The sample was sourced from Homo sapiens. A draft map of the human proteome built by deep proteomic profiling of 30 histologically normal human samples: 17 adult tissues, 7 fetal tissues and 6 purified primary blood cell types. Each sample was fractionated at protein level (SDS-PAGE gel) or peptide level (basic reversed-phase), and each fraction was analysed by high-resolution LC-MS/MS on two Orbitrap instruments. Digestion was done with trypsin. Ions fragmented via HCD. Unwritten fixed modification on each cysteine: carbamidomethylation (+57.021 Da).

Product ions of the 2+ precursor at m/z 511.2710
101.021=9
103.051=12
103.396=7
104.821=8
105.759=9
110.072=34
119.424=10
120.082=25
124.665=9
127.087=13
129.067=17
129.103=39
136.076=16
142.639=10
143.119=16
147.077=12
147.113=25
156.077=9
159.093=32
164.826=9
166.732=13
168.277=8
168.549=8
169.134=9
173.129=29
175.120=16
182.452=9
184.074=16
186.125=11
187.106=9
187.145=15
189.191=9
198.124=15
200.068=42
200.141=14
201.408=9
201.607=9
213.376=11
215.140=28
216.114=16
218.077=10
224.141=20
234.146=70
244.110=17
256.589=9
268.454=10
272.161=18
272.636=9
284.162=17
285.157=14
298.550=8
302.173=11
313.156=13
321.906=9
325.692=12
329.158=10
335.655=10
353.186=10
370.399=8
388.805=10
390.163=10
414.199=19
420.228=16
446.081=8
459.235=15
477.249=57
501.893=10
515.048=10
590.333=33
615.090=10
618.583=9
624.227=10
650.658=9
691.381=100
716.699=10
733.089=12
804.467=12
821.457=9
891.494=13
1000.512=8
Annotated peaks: [(103.051, "a_1"), (129.103, "y_1-H2O"), (147.113, "y_1"), (159.093, "imm(W)"), (200.068, "b_2-H2O"), (218.077, "b_2"), (234.146, "y_2"), (272.161, "int TLG"), (284.162, "int SIT-H2O"), (302.173, "int SIT"), (313.156, "b_3-H2O"), (414.199, "b_4-H2O"), (420.228, "y_3"), (459.235, "y_4-H2O"), (477.249, "y_4"), (590.333, "y_5"), (691.381, "y_6"), (804.467, "y_7"), (891.494, "y_8")]
Possible peptides:
1. [+43.0058]-SSITLGWSK - very strong
Modifications: carbamylation on the N-terminus; Monoisotopic mass: 1020.5240 Da; Matched intensity: 43%; Organism: Homo sapiens; Order taken from the database: none